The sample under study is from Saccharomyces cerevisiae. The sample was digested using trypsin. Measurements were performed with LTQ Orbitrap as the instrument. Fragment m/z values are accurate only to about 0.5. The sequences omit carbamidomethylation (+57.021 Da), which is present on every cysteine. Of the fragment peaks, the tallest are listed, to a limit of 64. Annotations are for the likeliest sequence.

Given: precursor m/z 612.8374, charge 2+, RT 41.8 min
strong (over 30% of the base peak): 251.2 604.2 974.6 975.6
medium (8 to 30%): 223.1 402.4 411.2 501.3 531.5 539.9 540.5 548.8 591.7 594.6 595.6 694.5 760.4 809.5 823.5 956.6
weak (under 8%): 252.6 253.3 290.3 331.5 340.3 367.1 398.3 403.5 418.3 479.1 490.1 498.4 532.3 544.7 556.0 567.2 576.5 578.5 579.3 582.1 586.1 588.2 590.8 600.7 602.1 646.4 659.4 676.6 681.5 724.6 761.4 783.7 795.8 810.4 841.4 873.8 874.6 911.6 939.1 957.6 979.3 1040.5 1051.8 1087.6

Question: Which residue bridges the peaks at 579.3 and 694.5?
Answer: The residue mass of aspartate (D) is 115.0, which matches the gap of 115.2.

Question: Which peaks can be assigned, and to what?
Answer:
  223.1 a_2
  251.2 b_2
  418.3 y_4
  531.5 y_5
  579.3 b_5
  604.2 p-H2O²⁺
  646.4 y_6
  694.5 b_6
  760.4 y_7
  761.4 y_7 M+1
  956.6 y_9-H2O
  974.6 y_9
  975.6 y_9 M+1
  1087.6 y_10

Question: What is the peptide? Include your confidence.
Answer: HITINDLSVGR, 0.99